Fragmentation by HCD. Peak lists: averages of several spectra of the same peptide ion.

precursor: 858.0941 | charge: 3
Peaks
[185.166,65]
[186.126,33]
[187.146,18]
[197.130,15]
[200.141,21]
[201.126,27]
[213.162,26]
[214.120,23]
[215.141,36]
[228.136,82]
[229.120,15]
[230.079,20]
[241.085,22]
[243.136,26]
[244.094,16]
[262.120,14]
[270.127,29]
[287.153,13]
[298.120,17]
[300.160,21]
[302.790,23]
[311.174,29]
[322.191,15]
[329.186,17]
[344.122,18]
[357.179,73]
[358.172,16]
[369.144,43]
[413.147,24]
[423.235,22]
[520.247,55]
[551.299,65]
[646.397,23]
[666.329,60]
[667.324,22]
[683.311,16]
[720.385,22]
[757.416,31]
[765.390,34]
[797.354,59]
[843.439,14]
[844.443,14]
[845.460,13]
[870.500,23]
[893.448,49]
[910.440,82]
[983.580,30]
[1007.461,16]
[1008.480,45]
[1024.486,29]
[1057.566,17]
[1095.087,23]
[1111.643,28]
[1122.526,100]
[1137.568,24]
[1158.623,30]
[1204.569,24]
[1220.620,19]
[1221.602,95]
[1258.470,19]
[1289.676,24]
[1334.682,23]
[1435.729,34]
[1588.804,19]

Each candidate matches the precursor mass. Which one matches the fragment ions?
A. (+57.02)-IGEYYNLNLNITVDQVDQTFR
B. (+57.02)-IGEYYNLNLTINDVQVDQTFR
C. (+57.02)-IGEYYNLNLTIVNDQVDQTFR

(+57.02)-IGEYYNLNLTIVNDQVDQTFR, candidate C. Matched b and y ions by option: 16 for A, 17 for B and 19 for C.

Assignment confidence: secure
Fragment annotation: int(IV-CO) at 185.166, int(VN-CO) at 186.126, int(LT-CO) at 187.146, int(LT-H2O) at 197.130, a2 at 200.141, int(IV) at 213.162, int(VN) at 214.120, int(LT) at 215.141, b2 at 228.136, int(ND) at 230.079, int(DQ) at 244.094, y2 at 322.191, a3 at 329.186, b3 at 357.179, y3 at 423.235, b4 at 520.247, y4 at 551.299, y5 at 666.329, y5 13C at 667.324, b5 at 683.311, y6 at 765.390, b6 at 797.354, y7 at 893.448, b7 at 910.440, b8-NH3 at 1007.461, y8 at 1008.480, b8 at 1024.486, y9 at 1122.526, b9 at 1137.568, y10-NH3 at 1204.569, b10-H2O at 1220.620, y10 at 1221.602, y11 at 1334.682, y12 at 1435.729